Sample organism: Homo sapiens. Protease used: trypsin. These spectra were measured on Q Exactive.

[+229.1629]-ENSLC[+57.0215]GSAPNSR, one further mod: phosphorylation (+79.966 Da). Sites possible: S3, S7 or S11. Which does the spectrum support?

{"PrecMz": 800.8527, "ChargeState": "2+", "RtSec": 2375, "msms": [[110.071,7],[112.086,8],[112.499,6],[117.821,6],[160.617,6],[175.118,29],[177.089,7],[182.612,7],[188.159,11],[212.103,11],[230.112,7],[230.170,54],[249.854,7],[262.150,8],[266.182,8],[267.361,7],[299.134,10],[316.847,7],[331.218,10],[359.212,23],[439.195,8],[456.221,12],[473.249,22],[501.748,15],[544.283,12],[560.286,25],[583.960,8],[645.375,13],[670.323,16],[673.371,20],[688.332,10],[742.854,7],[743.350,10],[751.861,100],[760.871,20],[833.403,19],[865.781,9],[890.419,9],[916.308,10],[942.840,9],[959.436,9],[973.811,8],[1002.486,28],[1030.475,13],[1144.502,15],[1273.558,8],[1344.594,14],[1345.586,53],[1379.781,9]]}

The location is S7: [+229.1629]-ENSLC[+57.0215]GS[+79.9663]APNSR. A fit to b3 at 560.286, b4 at 673.371 and b5 at 833.403 is obtained with S7 and not with S3. Checked against y2 at 262.150 and y5 at 544.283: S7 fits, no fit for S11.

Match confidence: almost certain
Peak annotations: {"112.086": "imm. R-NH3", "175.118": "y1", "212.103": "PN internal", "230.170": "whole tag", "262.150": "y2", "299.134": "PNS internal", "331.218": "a1", "359.212": "b1", "544.283": "y5", "560.286": "b3", "645.375": "a4", "670.323": "y7-H3PO4", "673.371": "b4", "751.861": "precursor-H3PO4++", "833.403": "b5", "890.419": "b6", "959.436": "b7-H3PO4", "1030.475": "b8-H3PO4"}